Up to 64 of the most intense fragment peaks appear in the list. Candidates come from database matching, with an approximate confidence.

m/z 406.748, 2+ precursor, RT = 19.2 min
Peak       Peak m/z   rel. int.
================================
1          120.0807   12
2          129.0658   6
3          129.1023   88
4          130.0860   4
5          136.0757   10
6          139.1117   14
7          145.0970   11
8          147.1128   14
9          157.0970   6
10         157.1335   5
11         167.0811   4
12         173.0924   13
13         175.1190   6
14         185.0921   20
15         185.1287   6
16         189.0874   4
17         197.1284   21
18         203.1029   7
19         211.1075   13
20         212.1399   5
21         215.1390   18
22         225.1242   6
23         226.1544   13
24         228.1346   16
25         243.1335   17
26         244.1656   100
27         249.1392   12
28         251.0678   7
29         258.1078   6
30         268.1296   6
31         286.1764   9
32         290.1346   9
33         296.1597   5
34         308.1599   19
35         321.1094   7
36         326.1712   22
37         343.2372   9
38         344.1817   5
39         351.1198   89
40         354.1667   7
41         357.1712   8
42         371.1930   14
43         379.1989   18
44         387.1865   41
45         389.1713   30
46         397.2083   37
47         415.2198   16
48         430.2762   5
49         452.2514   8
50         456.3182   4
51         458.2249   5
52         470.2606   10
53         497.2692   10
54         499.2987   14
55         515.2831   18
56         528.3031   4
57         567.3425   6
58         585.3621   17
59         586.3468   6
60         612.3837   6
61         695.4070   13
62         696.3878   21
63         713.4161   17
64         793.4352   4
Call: VQQ[Deamidated]LVPK
Reliability: confident
PTMs: deamidation on Q3
Formula: C37H65N9O11
Share of listed intensity explained: 36%
Backbone bonds with an ion: 6 of 6
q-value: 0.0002
Protein: Alpha-actinin-4 (ACTN4, O43707)
Protein positions: 626-632
Stretches of unproven order: none
Peak annotations:
m/z 129.10: y1-H2O
m/z 130.09: y1-NH3
m/z 147.11: y1
m/z 211.11: b2-NH3
m/z 226.15: y2-H2O
m/z 228.13: b2
m/z 244.17: y2
m/z 343.24: y3
m/z 371.19: QQ[Deamidated]L internal
m/z 452.25: b4-H2O
m/z 456.32: y4
m/z 470.26: b4
m/z 585.36: y5
m/z 696.39: y6-NH3
m/z 713.42: y6

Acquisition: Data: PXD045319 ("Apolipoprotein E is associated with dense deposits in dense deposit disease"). Taxonomy: Homo sapiens. Conditions of this sample: material: laser-microdissected glomeruli (FFPE kidney biopsy). Enzymatic digestion was performed using trypsin.